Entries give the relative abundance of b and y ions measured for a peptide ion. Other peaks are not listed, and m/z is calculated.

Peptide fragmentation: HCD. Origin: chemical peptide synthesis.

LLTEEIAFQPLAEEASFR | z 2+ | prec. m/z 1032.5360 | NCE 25
175.119,2.7 [y1] 227.175,4.9 [b2] 322.187,0.8 [y2] 328.223,3.5 [b3] 409.219,4.4 [y3] 457.266,3.1 [b4] 480.257,5.0 [y4] 586.308,21.0 [b5]
609.299,4.9 [y5] 699.392,12.8 [b6] 738.342,7.9 [y6] 770.429,14.2 [b7] 804.407,8.6 [y14(2+)] 809.379,6.0 [y7] 917.498,10.3 [b8] 922.463,3.1 [y8]
1019.516,100.0 [y9] 1045.556,13.3 [b9] 1147.574,39.9 [y10] 1294.643,42.3 [y11] 1365.680,42.4 [y12] 1478.764,11.4 [y13] 1607.806,4.8 [y14] 1736.849,0.8 [y15]
1837.897,0.8 [y16]

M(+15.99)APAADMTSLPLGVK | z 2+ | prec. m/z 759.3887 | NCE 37
147.113,14.7 [y1] 219.080,21.5 [b2] 246.181,2.7 [y2] 303.203,21.6 [y3] 316.133,10.1 [b3] 387.170,5.2 [b4] 416.287,2.7 [y4] 513.340,100.0 [y5]
626.424,9.7 [y6] 650.352,2.1 [y13(2+)] 713.456,15.2 [y7] 814.503,17.8 [y8] 945.544,15.3 [y9] 1060.571,11.9 [y10] 1131.608,18.6 [y11] 1202.645,11.5 [y12]
1299.698,9.1 [y13]

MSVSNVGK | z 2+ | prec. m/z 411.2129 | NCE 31
147.113,23.7 [y1] 204.134,30.5 [y2] 219.080,19.9 [b2] 302.177,1.4 [y6(2+)] 303.203,21.7 [y3] 417.246,15.1 [y4] 504.278,55.1 [y5] 603.346,45.4 [y6]
690.378,100.0 [y7]

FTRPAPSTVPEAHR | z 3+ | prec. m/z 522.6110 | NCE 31
175.119,10.2 [y1] 305.159,48.0 [y5(2+)] 335.687,2.5 [b6(2+)] 354.693,1.3 [y6(2+)] 383.215,8.7 [y3] 405.217,2.4 [y7(2+)] 405.224,2.4 [b3] 429.727,2.8 [b8(2+)]
479.261,1.8 [b9(2+)] 497.259,1.6 [y9(2+)] 512.258,10.3 [y4] 573.314,10.3 [b5] 609.310,100.0 [y5] 659.355,4.5 [y12(2+)] 708.379,4.4 [y6] 757.399,4.7 [b7]
858.447,29.8 [b8] 896.458,1.6 [y8] 957.515,13.2 [b9]